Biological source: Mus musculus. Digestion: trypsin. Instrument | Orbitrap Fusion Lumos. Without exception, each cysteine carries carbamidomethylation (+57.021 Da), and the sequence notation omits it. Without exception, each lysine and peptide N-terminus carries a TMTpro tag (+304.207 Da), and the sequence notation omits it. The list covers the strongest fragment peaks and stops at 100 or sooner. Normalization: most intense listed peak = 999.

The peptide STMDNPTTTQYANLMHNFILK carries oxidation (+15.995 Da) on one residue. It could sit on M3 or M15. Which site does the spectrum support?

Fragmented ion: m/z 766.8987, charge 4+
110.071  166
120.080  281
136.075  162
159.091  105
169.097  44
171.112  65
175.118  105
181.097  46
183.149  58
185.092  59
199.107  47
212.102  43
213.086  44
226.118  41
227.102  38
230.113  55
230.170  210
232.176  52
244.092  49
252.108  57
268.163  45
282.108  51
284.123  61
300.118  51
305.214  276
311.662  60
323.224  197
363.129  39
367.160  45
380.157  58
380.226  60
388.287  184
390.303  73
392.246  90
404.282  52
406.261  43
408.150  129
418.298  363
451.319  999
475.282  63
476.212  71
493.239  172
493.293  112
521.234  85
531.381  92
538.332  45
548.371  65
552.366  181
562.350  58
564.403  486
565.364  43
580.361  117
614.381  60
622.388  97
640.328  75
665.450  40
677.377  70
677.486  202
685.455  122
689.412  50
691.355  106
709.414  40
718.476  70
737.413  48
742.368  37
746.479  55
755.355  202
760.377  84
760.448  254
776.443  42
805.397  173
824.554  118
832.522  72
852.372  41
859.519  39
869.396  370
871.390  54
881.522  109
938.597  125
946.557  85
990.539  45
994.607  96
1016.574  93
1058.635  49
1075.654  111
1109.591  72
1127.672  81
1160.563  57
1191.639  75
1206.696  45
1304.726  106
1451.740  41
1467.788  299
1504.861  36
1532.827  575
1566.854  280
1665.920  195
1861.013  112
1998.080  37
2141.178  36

Ion evidence (b3 at 640.328, b4 at 755.355 and b5 at 869.396) fits M3, not M15. M3 carries the modification: STM(+15.99)DNPTTTQYANLMHNFILK.

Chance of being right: 99%
Matched peaks:
451.319	y1
564.403	y2
869.396	b5
120.080	immonium F
305.214	tag ion
755.355	b4
677.486	y3
805.397	b5-CH4SO
110.071	immonium H
136.075	immonium Y
938.597	y5
824.554	y4
493.293	b2
1075.654	y6
691.355	b4-CH4SO
392.246	b1
640.328	b3
475.282	b2-H2O
1058.635	y6-NH3
538.332	y6++
1206.696	y7
990.539	y14-H2O++
852.372	b5-NH3
1998.080	y14
1504.861	y10